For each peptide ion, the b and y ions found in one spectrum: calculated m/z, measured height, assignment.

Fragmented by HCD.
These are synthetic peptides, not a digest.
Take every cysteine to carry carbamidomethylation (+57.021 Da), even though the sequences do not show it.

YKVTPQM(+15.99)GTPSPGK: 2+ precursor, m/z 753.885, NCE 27
147.113(0.177) [y(1)]
292.166(0.529) [b(2)]
301.187(0.529) [y(3)]
391.234(0.412) [b(3)]
485.272(0.294) [y(5)]
492.282(0.471) [b(4)]
508.247(0.118) [y(10)++]
558.771(0.059) [y(11)++]
643.341(0.059) [y(7)]
672.353(0.177) [y(13)++]
1015.488(1.000) [y(10)]
1022.498(0.177) [b(9)]
1116.535(0.529) [y(11)]
1206.582(0.235) [b(11)]
1215.604(0.412) [y(12)]

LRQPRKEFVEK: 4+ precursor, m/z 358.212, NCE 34
147.113(0.580) [y(1)]
188.116(0.025) [y(3)++]
199.629(0.025) [b(3)++]
261.650(0.025) [y(4)++]
270.192(0.247) [b(2)]
276.155(0.457) [y(2)]
303.519(0.111) [b(7)+++]
326.206(0.309) [b(5)++]
352.542(0.099) [b(8)+++]
375.224(0.333) [y(3)]
385.565(0.012) [b(9)+++]
390.254(0.802) [b(6)++]
398.251(0.173) [b(3)]
428.579(0.037) [b(10)+++]
454.775(1.000) [b(7)++]
495.304(0.025) [b(4)]
516.795(0.037) [y(8)++]
522.292(0.099) [y(4)]
528.309(0.469) [b(8)++]
577.843(0.111) [b(9)++]
642.365(0.025) [b(10)++]
651.405(0.049) [b(5)]

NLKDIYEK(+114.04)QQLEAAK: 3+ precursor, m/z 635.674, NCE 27
147.113(0.450) [y(1)]
218.150(0.370) [y(2)]
228.134(0.320) [b(2)]
289.187(0.580) [y(3)]
330.190(0.010) [y(6)++]
356.229(0.070) [b(3)]
394.219(0.070) [y(7)++]
418.230(0.570) [y(4)]
438.727(0.010) [b(7)++]
471.256(0.370) [b(4)]
515.288(0.570) [y(8)++]
531.314(0.730) [y(5)]
559.796(0.240) [b(8)++]
579.809(0.180) [y(9)++]
584.340(0.650) [b(5)]
623.825(0.130) [b(9)++]
659.372(1.000) [y(6)]
661.341(0.350) [y(10)++]
687.854(0.110) [b(10)++]
717.883(0.100) [y(11)++]
744.396(0.080) [b(11)++]
747.404(0.420) [b(6)]
775.396(0.170) [y(12)++]
787.431(0.950) [y(7)]
808.918(0.050) [b(12)++]
839.444(0.800) [y(13)++]
844.436(0.070) [b(13)++]
876.446(0.380) [b(7)]
879.955(0.050) [b(14)++]
895.986(0.180) [y(14)++]
1029.569(0.220) [y(8)]
1118.584(0.070) [b(8)]
1158.611(0.100) [y(9)]
1246.643(0.020) [b(9)]
1321.675(0.030) [y(10)]

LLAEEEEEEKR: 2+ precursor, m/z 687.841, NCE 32
175.119(0.190) [y(1)]
227.175(0.730) [b(2)]
298.213(0.170) [b(3)]
303.214(0.230) [y(2)]
410.196(0.010) [y(6)++]
427.255(0.050) [b(4)]
432.257(0.090) [y(3)]
474.717(0.080) [y(7)++]
539.238(0.150) [y(8)++]
556.298(0.020) [b(5)]
561.299(0.140) [y(4)]
574.757(0.580) [y(9)++]
631.299(0.300) [y(10)++]
690.342(0.220) [y(5)]
819.384(0.310) [y(6)]
948.427(0.440) [y(7)]
1077.469(0.380) [y(8)]
1148.507(1.000) [y(9)]
1261.591(0.070) [y(10)]

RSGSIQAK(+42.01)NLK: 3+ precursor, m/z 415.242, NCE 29
147.113(0.090) [y(1)]
251.143(0.020) [b(5)++]
260.197(0.050) [y(2)]
272.676(0.030) [y(4)++]
301.162(0.040) [b(3)]
308.195(0.040) [y(5)++]
350.690(0.010) [b(7)++]
374.240(0.160) [y(3)]
388.194(1.000) [b(4)]
501.278(0.490) [b(5)]
544.345(0.220) [y(4)]
615.382(0.600) [y(5)]
629.337(0.090) [b(6)]
700.374(0.020) [b(7)]
743.441(0.180) [y(6)]

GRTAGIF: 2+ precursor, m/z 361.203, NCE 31
166.086(0.880) [y(1)]
214.130(0.050) [b(2)]
315.178(0.020) [b(3)]
386.215(0.040) [b(4)]
443.236(1.000) [b(5)]
556.320(0.320) [b(6)]